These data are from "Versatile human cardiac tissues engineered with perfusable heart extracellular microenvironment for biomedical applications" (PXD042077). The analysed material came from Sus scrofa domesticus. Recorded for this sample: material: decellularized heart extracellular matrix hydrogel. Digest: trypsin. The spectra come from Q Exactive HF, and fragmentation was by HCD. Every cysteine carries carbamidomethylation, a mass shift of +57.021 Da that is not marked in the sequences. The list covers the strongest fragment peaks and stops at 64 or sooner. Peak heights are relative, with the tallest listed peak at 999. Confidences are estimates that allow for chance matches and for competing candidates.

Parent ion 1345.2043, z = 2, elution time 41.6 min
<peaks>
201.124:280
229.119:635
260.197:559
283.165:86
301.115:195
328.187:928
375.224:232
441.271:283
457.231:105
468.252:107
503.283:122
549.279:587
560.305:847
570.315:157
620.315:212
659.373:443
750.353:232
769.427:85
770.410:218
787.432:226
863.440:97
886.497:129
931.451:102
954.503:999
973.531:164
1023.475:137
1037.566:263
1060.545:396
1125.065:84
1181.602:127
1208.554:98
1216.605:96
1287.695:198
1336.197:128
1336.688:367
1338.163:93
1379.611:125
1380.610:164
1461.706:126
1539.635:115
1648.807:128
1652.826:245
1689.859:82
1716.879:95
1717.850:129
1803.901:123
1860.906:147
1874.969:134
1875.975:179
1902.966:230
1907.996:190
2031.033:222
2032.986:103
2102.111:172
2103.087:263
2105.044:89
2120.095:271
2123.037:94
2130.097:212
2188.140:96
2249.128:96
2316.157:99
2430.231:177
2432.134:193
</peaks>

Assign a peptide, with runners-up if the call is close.
DLVIEPDVRPGFNTYSVQVGQDLK
How sure: very high

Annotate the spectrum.
y2: 260.197
y3: 375.224
y4: 503.283
y5: 560.305
y6: 659.373
y7: 787.432
y8: 886.497
y9: 973.531
y15: 1652.826
y17: 1907.996
y17^2: 954.503
y19: 2120.095
y19^2: 1060.545
y20: 2249.128
y20^2: 1125.065
y21^2: 1181.602
y23^2: 1287.695
b2: 229.119
b3: 328.187
b4: 441.271
b5: 570.315
b9: 1037.566
b15: 1716.879
b16: 1803.901
b17: 1902.966
b18: 2031.033
b19: 2130.097
y7-H2O: 769.427
y7-NH3: 770.410
a2: 201.124
a17: 1874.969
prec-H2O^2: 1336.197
prec-NH3^2: 1336.688
internal GQD: 301.115
a17 M+1: 1875.975

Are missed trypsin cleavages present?
There are none.

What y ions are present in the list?
y2, y3, y4, y5, y6, y7, y8, y9, y15, y17, y19, y20, y21 and y23.